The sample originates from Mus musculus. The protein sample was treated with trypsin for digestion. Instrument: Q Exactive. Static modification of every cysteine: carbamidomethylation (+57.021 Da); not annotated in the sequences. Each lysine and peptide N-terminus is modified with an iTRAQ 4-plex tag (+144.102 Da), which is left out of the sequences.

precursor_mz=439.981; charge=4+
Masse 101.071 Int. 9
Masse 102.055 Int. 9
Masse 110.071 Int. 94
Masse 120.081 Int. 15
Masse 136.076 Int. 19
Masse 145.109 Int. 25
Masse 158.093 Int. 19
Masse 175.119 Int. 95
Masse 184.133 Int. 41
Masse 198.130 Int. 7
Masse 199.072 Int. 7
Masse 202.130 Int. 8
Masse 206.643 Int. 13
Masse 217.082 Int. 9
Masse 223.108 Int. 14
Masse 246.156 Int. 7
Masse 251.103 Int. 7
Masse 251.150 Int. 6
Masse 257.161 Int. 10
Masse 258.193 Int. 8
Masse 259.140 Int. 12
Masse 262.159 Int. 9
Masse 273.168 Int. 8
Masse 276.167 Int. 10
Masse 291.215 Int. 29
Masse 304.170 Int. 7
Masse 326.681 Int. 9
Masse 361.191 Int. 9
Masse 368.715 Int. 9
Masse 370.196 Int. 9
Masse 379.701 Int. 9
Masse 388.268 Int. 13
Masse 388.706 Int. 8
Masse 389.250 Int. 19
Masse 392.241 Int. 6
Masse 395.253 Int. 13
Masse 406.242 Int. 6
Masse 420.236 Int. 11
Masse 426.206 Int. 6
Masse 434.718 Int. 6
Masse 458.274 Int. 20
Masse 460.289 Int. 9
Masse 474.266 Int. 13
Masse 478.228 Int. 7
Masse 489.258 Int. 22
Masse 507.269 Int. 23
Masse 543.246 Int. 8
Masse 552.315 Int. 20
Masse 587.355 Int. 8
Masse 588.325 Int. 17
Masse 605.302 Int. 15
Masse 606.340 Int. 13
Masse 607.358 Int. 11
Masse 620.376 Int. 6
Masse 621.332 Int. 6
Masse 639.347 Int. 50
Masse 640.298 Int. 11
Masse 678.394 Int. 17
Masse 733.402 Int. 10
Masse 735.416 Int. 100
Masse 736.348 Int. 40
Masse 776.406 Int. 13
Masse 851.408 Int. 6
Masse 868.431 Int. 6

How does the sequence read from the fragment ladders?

Precursor: m/z 439.981; charge: 4+; neutral mass: 1755.895 Da.

y ladder as read from the C-terminus, with water plus a proton (19.018) as the base:
y1 175.119: +156.101 = R
y2 276.167: +101.048 = T
y3 389.250: +113.083 = L/I
y4 552.315: +163.065 = Y
y5 639.347: +87.032 = S
y6 776.406: +137.059 = H
Taking the last y ion from MH+ leaves 980.50 = residues not identified by this step

Starting from a proton (1.007), the b series reads from the N-terminus:
b1 258.193: +257.186 = L/I with the terminal +144.10
b2 395.253: +137.060 = H
b 868.431: +473.178 = residues not identified by this step

The complement of y 776.406 lies 113.07 from b 868.431: L/I

Combined: LH<gap 473.178>LHSYLTR. These steps give only the mass of each gap. Each L may be isoleucine.

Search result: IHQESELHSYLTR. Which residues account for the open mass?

473.178 Da is QESE, whose residues add up to 473.176.
Whole peptide: calculated 1755.903 Da, measured 1755.895.

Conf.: very strong, 99%
Marked peaks: 101.071 -> imm(Q), 102.055 -> imm(E), 110.071 -> imm(H), 136.076 -> imm(Y), 145.109 -> tag ion, 158.093 -> y1-NH3, 175.119 -> y1, 198.130 -> b2++, 199.072 -> internal ES-H2O, 217.082 -> internal ES, 223.108 -> internal SY-CO, 251.103 -> internal SY, 251.150 -> internal LH, 258.193 -> b1, 259.140 -> y2-NH3, 262.159 -> b3++, 276.167 -> y2, 326.681 -> b4++, 361.191 -> b5-H2O++, 370.196 -> b5++, 379.701 -> y6-H2O++, 388.706 -> y6++, 389.250 -> y3, 395.253 -> b2, 426.206 -> b6-NH3++, 434.718 -> b6++, 552.315 -> y4, 621.332 -> y5-H2O, 639.347 -> y5, 776.406 -> y6, 851.408 -> b6-NH3, 868.431 -> b6